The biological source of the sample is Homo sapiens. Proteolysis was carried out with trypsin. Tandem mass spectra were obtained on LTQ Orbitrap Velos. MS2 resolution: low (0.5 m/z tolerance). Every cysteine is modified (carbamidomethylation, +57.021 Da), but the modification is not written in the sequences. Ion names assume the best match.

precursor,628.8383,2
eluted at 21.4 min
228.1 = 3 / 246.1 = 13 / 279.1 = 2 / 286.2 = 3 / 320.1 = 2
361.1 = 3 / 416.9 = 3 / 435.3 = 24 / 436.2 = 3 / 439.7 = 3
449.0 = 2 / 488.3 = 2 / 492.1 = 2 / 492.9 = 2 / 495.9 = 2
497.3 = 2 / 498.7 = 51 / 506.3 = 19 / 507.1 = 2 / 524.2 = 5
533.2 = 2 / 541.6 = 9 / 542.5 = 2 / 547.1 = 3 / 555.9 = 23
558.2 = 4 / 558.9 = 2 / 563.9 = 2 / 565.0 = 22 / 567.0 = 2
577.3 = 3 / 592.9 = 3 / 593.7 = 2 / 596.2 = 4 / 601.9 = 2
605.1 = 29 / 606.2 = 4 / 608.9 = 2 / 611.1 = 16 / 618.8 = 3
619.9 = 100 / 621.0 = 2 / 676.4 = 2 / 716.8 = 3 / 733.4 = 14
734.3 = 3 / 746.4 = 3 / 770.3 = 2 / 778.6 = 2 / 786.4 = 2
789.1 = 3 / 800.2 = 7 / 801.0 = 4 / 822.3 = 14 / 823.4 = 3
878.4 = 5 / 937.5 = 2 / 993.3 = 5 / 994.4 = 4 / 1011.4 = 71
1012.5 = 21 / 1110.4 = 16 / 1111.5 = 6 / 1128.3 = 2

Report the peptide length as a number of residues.
Residue count: 10.

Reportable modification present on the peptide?
Nope.

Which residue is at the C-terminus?
That is lysine (K).

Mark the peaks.
228.1 (y2-H2O), 246.1 (y2), 361.1 (y3), 435.3 (b3), 436.2 (b3 isotope), 492.1 (b4), 506.3 (y4-H2O or b8^2+), 524.2 (y4), 555.9 (b9^2+), 577.3 (a5), 605.1 (b5), 606.2 (b5 isotope), 619.9 (precursor-H2O^2+), 733.4 (b6), 734.3 (b6 isotope), 822.3 (y7), 823.4 (y7 isotope), 878.4 (b7-H2O), 993.3 (b8-H2O), 1011.4 (b8), 1012.5 (b8 isotope), 1110.4 (b9), 1111.5 (b9 isotope)

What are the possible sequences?
1) RYDGLKYDVK (prob. 0.99)

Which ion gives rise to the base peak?
Ion: precursor-H2O^2+. m/z: 619.9. Corresponds to the whole peptide after loss of water.